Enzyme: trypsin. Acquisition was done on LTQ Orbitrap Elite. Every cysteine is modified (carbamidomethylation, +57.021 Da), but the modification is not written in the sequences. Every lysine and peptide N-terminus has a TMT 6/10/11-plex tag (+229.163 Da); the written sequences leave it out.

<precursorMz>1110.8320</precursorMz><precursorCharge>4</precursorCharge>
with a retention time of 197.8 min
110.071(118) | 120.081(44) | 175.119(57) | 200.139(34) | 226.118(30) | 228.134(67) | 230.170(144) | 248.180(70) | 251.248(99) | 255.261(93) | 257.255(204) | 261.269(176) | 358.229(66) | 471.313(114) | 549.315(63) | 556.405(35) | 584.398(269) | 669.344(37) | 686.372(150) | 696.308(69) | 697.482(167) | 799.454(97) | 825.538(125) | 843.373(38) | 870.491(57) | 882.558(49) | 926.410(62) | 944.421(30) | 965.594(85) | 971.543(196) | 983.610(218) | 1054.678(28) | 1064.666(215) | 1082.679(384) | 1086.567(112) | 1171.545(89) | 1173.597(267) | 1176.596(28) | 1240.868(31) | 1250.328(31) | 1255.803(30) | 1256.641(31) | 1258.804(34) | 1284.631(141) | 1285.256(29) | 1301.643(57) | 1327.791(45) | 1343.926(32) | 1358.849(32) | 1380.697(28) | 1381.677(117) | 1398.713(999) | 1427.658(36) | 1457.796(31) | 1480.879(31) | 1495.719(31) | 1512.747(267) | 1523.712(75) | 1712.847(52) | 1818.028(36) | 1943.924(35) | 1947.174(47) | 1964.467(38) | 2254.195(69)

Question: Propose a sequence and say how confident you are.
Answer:
  QIIIQGTVPFHENAFTINLMSGSSLNPQSDTALHFNIR (prob. 99%)

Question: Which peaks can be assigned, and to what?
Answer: 175.119 = y1, 549.315 = y4, 686.372 = y5, 799.454 = y6, 870.491 = y7, 971.543 = y8, 1086.567 = y9, 1173.597 = y10, 1301.643 = y11, 1398.713 = y12, 1512.747 = y13, 1712.847 = y15, 358.229 = b1, 471.313 = b2, 584.398 = b3, 697.482 = b4, 825.538 = b5, 882.558 = b6, 983.610 = b7, 1082.679 = b8, 669.344 = y5-NH3, 1284.631 = y11-NH3, 1380.697 = y12-H2O, 1381.677 = y12-NH3, 1495.719 = y13-NH3, 965.594 = b7-H2O, 1064.666 = b8-H2O, 556.405 = a3, 1054.678 = a8, 200.139 = internal IN-CO, 226.118 = internal PQ, 228.134 = internal IN, 696.308 = internal PFHENA, 110.071 = immonium H, 120.081 = immonium F, 230.170 = tag ion

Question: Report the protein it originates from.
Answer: Galectin (A0A0C5Q4G0), residues 27 to 64 (shared; other genes: 1).

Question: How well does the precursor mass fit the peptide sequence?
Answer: The m/z calculates to 1110.8297, so the error is +2.0 ppm.